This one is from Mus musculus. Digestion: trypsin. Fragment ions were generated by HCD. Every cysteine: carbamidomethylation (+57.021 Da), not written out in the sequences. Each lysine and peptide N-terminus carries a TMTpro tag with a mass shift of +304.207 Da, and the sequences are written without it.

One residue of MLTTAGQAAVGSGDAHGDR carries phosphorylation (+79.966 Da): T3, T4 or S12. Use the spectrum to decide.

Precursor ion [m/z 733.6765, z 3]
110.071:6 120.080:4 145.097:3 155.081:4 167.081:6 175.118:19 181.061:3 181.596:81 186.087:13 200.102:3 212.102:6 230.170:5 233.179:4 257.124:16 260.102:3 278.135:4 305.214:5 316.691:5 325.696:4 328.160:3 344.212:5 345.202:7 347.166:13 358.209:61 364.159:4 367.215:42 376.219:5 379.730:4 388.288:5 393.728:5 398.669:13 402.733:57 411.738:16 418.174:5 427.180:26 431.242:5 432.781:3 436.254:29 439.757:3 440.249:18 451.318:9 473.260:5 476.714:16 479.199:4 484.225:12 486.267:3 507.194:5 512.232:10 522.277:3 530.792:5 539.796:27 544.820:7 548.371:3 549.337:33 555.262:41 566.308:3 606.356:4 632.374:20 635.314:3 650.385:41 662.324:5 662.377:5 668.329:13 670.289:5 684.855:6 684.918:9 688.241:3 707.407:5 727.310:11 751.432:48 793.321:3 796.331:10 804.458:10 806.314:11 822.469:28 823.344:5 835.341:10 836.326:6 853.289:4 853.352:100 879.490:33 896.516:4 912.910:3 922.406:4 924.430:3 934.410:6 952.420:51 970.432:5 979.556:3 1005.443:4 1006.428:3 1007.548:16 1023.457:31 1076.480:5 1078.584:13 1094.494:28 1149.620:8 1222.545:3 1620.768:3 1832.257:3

b4 at 751.432, b5 at 822.469 and b6 at 879.490 can be explained by S12 but not by T4. Take b3 at 650.385, b4 at 751.432 and b6 at 879.490: this evidence fits S12 and not T3. The modification lies on S12, hence MLTTAGQAAVGS(ph)GDAHGDR.

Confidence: confident, 99%
Fragment assignments: 110.071 is imm(H), 175.118 is y1, 186.087 is int. GQ, 200.102 is int. QA, 257.124 is int. AGQ, 278.135 is y5^2, 305.214 is whole tag, 328.160 is int. AGQA, 347.166 is y3, 364.159 is y7^2, 398.669 is y8-H3PO4^2, 427.180 is y9-H3PO4^2, 436.254 is b1, 476.714 is y10-H3PO4^2, 484.225 is y4, 512.232 is y11-H3PO4^2, 549.337 is b2, 555.262 is y5, 632.374 is b3-H2O, 650.385 is b3, 670.289 is y6, 727.310 is y7, 751.432 is b4, 796.331 is y8-H3PO4, 804.458 is b5-H2O, 822.469 is b5, 853.352 is y9-H3PO4, 879.490 is b6, 952.420 is y10-H3PO4, 979.556 is a7, 1007.548 is b7, 1023.457 is y11-H3PO4, 1078.584 is b8, 1094.494 is y12-H3PO4, 1149.620 is b9, 1222.545 is y13-H3PO4